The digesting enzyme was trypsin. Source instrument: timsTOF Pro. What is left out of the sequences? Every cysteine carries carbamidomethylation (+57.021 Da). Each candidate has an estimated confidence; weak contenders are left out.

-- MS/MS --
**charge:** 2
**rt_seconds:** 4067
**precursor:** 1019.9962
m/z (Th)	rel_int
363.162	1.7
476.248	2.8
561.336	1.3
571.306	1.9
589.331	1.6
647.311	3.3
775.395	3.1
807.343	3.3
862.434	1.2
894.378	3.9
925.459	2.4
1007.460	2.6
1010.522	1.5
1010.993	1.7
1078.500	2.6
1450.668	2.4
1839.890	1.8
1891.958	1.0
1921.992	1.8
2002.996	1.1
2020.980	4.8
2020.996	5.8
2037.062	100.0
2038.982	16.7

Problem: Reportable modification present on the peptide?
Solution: No, there is none to report.

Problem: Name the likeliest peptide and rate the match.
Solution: QAYLIGESVALSCPSGMQK [very strong, 99%]

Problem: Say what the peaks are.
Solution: 363.162 [b3] | 476.248 [b4] | 561.336 [a5] | 589.331 [b5] | 647.311 [y6] | 775.395 [b7] | 807.343 [y7] | 862.434 [b8] | 894.378 [y8] | 1007.460 [y9] | 1010.993 [parent-H2O++] | 1078.500 [y10] | 1450.668 [y14] | 1839.890 [y17] | 2038.982 [parent]